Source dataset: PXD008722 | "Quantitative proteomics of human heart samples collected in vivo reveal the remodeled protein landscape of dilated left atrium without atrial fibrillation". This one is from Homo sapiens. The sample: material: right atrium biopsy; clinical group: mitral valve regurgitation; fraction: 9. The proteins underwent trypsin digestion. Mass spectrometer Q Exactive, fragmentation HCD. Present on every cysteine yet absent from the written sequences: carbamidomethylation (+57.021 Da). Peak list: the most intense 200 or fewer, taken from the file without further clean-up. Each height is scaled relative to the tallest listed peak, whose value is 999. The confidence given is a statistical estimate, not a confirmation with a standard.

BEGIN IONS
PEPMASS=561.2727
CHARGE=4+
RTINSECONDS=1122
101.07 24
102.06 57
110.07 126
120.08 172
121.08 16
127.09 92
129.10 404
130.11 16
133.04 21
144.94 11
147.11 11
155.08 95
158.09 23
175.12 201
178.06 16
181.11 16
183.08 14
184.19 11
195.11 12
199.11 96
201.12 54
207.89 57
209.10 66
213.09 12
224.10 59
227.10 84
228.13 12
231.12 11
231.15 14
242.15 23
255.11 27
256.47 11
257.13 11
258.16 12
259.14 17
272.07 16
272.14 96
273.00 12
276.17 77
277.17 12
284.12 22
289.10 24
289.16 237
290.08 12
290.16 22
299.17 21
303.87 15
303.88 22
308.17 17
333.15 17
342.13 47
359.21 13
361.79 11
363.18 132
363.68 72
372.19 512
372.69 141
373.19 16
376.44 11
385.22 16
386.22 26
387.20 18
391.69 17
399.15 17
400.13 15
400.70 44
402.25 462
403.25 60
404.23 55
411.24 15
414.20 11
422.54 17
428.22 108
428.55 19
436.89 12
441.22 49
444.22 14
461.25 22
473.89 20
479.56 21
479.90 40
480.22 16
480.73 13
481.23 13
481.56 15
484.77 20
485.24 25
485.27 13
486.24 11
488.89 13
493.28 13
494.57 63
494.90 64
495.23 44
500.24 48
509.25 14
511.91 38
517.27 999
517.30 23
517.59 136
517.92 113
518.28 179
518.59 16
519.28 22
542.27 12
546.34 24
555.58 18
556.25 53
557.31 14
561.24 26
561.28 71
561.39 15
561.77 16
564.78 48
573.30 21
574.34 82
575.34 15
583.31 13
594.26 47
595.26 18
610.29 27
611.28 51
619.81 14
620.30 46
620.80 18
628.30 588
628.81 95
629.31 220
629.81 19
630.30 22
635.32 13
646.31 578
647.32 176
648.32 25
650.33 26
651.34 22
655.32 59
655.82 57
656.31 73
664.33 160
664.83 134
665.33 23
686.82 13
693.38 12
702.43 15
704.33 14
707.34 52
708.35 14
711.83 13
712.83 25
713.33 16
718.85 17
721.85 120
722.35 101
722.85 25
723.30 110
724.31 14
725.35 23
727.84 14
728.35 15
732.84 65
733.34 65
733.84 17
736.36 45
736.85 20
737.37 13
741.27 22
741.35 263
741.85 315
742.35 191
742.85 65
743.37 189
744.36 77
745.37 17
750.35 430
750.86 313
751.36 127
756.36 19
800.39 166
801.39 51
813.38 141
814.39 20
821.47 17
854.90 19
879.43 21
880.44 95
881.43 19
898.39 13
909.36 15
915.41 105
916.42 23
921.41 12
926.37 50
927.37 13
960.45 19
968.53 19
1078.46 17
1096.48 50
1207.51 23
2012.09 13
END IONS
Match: KFQGIKHECQAN[+0.9840]GPEDLNR 0.99
Molecular formula: C94H148N30O32S
Calculated mass: 2241.0597 Da
Share of listed intensity explained: 72%
Backbone bonds with an ion: 16 of 18
Precursor neutral mass: 2241.062 Da
Order not fixed by the main ion series: K1-F2, H7-E8
Assignments:
101.07 → immonium Q
102.06 → immonium E
110.07 → immonium H
120.08 → immonium F
121.08 → immonium F iso1
127.09 → int(GP-CO)
133.04 → immonium C(cam)
155.08 → int(GP)
158.09 → y1-NH3
175.12 → y1
199.11 → int(PE-CO)
227.10 → int(PE)
228.13 → int(LN)
258.16 → b2-H2O
259.14 → y4 2+
272.07 → int(EC-H2O)
272.14 → y2-NH3
276.17 → b2
277.17 → b2 iso1
284.12 → int(GPE)
289.10 → int(CQ)
289.16 → y2
290.08 → int(EC)
290.16 → y2 iso1
299.17 → int(QGI)
333.15 → int(FQG)
342.13 → int(PED)
363.18 → y6-H2O 2+
363.68 → y6-H2O 2+ iso1
372.19 → y6 2+
372.69 → y6 2+ iso1
373.19 → y6 2+ iso2
385.22 → y3-NH3
386.22 → b3-H2O
387.20 → b3-NH3
391.69 → y7-H2O 2+
399.15 → int(N[+0.9840]GPE)
400.70 → y7 2+
402.25 → y3
403.25 → y3 iso1
404.23 → b3
411.24 → b7-H2O 2+
444.22 → b4-NH3
461.25 → b4
481.56 → b12 3+
484.77 → b8 2+
485.27 → b8 2+ iso1
500.24 → y4-NH3
517.27 → y4
546.34 → a5
557.31 → b5-NH3
564.78 → b9 2+
574.34 → b5
575.34 → b5 iso1
619.81 → b10-H2O 2+
620.30 → b10-NH3 2+
620.80 → b10-NH3 2+ iso1
628.30 → y5-H2O
628.81 → b10 2+
629.31 → y5-H2O iso1
646.31 → y5
647.32 → y5 iso1
648.32 → y5 iso2
656.31 → y17 3+
664.33 → b11 2+
664.83 → b11 2+ iso1
665.33 → b11 2+ iso2
702.43 → b6
712.83 → b12-H2O 2+
713.33 → b12-H2O 2+ iso1
721.85 → b12 2+
722.35 → b12 2+ iso1
722.85 → b12 2+ iso2
725.35 → y6-H2O
741.35 → b13-H2O 2+
741.85 → b13-NH3 2+
742.35 → b13-NH3 2+ iso1
742.85 → b13-NH3 2+ iso2
743.37 → y6
744.36 → y6 iso1
745.37 → y6 iso2
750.35 → b13 2+
750.86 → b13 2+ iso1
751.36 → b13 2+ iso2
800.39 → y7
801.39 → y7 iso1
821.47 → b7-H2O
854.90 → b15-NH3 2+
898.39 → y8-NH3
915.41 → y8
916.42 → y8 iso1
968.53 → b8